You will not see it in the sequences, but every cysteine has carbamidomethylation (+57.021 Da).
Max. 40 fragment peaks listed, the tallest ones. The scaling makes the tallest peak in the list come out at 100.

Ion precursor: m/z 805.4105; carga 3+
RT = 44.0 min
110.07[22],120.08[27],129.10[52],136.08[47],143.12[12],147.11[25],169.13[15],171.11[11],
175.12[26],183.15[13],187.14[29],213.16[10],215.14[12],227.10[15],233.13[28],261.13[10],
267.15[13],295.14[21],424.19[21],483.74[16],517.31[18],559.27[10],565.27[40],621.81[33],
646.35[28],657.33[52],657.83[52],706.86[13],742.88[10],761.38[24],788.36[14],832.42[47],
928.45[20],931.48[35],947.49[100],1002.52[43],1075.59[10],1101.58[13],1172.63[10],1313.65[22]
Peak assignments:
mz,ion
175.12,y1+ +R
517.31,y5+
646.35,y6+ +E
761.38,y7+ +D
832.42,y8+ +A
931.48,y9+ +V
1002.52,y10+ +A
1101.58,y11+ +V
1172.63,y12+ +A
215.14,b2+ +TL
483.74,b8++
565.27,b9++ +Y
621.81,b10++ +L
1313.65,b11+ +A
657.33,b11++
706.86,b12++ +V
187.14,a2+
143.12,int AV-CO
171.11,int AV
110.07,imm(H)
136.08,imm(Y)
657.83,b11++ isotope
First choice: TLEDHRVDYLAVAVADEGATLR (prob. 0.90)
Molecular formula: C104H168N30O36
Calculated mass: 2413.2238 Da
Mass error: -5.8 ppm
Explained intensity: 59%
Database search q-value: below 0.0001
Observed mass: 2413.210 Da
Stretches of unproven order: T1-L2, E3-D8, G18-L21

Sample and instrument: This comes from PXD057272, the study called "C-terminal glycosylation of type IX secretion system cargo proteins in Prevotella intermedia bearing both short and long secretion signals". The sample was sourced from Prevotella intermedia ATCC 25611 = DSM 20706. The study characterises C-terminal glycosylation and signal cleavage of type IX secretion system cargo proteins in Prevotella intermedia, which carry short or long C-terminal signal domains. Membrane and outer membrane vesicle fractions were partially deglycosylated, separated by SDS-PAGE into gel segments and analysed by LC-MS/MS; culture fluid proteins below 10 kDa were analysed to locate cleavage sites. Sample details: strain: ATCC 25611; medium: brain-heart infusion and tryptic soy broth with hemin, vitamin K and cysteine; time: 24 h growth. The peptides result from digestion with trypsin. Data were collected on Orbitrap Fusion Lumos.